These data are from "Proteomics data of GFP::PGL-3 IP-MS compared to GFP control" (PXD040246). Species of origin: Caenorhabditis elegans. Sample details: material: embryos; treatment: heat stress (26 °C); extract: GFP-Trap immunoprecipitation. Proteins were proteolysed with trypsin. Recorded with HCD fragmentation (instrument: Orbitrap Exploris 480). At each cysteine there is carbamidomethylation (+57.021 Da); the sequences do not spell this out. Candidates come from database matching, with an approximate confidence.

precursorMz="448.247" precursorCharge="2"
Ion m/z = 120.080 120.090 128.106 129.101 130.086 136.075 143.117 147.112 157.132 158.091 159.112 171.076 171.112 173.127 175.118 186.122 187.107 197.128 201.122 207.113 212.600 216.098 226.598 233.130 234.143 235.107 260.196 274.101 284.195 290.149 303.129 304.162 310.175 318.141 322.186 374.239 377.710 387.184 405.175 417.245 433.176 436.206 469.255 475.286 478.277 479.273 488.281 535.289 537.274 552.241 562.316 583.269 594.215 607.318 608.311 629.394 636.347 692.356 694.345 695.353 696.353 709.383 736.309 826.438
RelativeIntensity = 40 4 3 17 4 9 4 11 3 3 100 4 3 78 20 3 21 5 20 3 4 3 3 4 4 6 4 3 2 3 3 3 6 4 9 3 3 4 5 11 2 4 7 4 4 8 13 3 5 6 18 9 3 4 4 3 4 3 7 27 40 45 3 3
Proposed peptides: {"SVFSTNLK": "99%"}
Calculated mass: 894.4811 Da
Matched intensity: 41%
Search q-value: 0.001
Source protein: Gex-3-interacting protein 13 (gei-13, P34478)
Location: 221-228
Residues whose order the peaks leave open: S1-V2
Interpreted peaks: 159.112: a(2), 709.383: y(6), 120.080: imm. F, 187.107: b(2), 562.316: y(5), 129.101: y(1)-H2O, 147.112: y(1), 475.286: y(4), 130.086: y(1)-NH3, 260.196: y(2), 374.239: y(3), 303.129: internal STN, 692.356: y(6)-NH3